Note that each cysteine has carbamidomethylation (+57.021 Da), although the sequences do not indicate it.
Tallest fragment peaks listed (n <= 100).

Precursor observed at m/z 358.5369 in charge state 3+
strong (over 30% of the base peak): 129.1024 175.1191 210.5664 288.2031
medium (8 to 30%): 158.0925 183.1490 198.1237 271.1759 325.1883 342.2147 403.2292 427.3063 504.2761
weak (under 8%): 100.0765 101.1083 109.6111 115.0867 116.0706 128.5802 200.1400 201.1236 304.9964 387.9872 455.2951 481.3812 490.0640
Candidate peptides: {"KVNIDTDIR": 0.99}
PTMs: none
Calculated monoisotopic mass: 1072.5877 Da
Error: +1.1 ppm
Matched intensity: 60%
Backbone bonds with an ion: 6 of 8
Order taken from the database: K1-N3
Annotated peaks: 101.1083 [a1], 158.0925 [y1-17], 175.1191 [y1], 271.1759 [y2-17], 288.2031 [y2], 325.1883 [b3-17], 342.2147 [b3], 403.2292 [y3], 455.2951 [b4], 504.2761 [y4]

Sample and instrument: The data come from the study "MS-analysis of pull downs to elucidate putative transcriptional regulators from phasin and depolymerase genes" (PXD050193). The analysed material came from Cupriavidus necator H16. Sample details: strain: Re2058/pCB113 (derived from H16); material: promoter pull-down eluate from crude protein extract; medium: mineral salts medium with canola oil and urea; treatment: promoter DNA pull-down. The digesting enzyme was trypsin. Analysis was carried out on Q Exactive HF. Processing: isotope clusters collapsed and converted to charge 1; other peaks left as measured.